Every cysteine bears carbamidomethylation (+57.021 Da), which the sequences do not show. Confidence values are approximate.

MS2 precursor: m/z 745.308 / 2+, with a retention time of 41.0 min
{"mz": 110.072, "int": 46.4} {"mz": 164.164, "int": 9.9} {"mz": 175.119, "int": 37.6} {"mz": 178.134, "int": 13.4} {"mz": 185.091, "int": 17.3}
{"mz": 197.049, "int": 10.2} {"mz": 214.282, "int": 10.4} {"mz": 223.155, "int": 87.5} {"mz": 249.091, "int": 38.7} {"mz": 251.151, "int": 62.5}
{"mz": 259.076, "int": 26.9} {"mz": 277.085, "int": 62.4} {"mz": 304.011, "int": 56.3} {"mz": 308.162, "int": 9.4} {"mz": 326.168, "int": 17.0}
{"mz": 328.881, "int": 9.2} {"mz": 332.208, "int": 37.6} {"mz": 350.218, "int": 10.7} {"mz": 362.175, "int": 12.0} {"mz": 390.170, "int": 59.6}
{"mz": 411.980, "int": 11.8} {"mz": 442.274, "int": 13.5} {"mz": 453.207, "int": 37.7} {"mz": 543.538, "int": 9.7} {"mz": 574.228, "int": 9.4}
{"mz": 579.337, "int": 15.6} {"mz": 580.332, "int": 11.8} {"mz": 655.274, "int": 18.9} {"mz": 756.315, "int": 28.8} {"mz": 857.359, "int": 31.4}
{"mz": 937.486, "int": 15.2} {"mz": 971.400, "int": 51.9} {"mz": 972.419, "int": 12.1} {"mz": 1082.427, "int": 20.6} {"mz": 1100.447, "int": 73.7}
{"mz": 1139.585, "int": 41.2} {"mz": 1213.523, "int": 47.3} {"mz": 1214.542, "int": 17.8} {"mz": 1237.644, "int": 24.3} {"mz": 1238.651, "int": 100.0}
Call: M[Oxidation]EIENTTSDYDR
Confidence in the match: 0.99
PTMs: oxidation on M1
Monoisotopic mass: 1488.6039 Da
Explained intensity: 46%
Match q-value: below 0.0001
Protein match: Chaperonin GroEL (groEL, A0AAI8QI73)
Organism: Helicobacter cinaedi
Precursor neutral mass: 1488.601 Da
Peak labels:
mz,ion
175.119,y1
249.091,a2
259.076,b2-H2O
277.085,b2
326.168,b3-CH4SO
362.175,a3
390.170,b3
453.207,y3
655.274,y5
756.315,y6
857.359,y7
971.400,y8
1082.427,y9-H2O
1100.447,y9
1213.523,y10
Likely interfering peptide: HIVTTEVEHPAVR (2+), giving b2 251.151, b3 350.218, y4 442.274, y5 579.337, y11 1237.644

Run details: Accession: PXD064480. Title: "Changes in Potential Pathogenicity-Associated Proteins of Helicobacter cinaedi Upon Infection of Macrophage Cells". Sample species: Helicobacter cinaedi CCUG 18818 = ATCC BAA-847. Experimental condition: strain: ATCC BAA-847. The digesting enzyme was trypsin. For these measurements the instrument was Q Exactive HF.